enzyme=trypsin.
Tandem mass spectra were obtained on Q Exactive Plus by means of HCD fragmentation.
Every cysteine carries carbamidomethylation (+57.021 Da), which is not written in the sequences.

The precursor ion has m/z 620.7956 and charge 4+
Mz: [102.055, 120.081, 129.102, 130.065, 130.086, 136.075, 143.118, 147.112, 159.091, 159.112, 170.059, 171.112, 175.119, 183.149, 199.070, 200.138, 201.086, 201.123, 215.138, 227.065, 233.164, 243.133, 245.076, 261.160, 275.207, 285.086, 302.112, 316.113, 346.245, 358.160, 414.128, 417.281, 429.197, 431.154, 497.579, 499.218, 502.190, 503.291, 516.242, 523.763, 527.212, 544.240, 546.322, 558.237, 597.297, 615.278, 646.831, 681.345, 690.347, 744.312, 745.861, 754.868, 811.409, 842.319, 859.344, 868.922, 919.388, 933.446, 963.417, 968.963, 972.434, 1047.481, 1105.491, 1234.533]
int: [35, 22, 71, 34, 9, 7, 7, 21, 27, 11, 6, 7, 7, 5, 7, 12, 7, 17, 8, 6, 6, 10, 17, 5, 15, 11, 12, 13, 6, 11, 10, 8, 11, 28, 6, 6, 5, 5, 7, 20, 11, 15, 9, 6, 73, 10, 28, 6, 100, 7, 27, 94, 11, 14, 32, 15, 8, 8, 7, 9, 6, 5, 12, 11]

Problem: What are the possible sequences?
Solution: WDEIAEDIESVFGRGDDEAAKK, 99%

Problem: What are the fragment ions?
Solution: 690.35: y(13)^2; 754.87: y(14)^2; 597.30: y(11)^2; 129.10: y(1)-H2O; 102.06: imm(E); 859.34: b(7); 431.15: b(3); 646.83: y(12)^2; 745.86: y(14)-H2O^2; 159.09: imm(W); 120.08: imm(F); 147.11: y(1); 523.76: y(10)^2; 245.08: int(DE); 544.24: b(4); 868.92: y(16)^2; 275.21: y(2); 316.11: int(AED); 302.11: b(2); 200.14: int(AK); 358.16: int(DEI); 429.20: int(DEIA); 811.41: y(15)^2; 243.13: int(EI); 615.28: b(5); 546.32: y(5); 130.09: y(1)-NH3; 968.96: y(18)^2; 215.14: int(EI-CO); 933.45: y(17)^2; 417.28: y(4); 201.09: int(AE); 516.24: a(4); 744.31: b(6); 227.07: int(DE-H2O); 681.35: y(13)-H2O^2; 346.25: y(3); 972.43: b(8)

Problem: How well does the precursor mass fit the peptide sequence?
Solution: The m/z calculates to 620.7949, so the error is +1.2 ppm.

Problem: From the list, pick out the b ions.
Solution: b2, b3, b4, b5, b6, b7 and b8.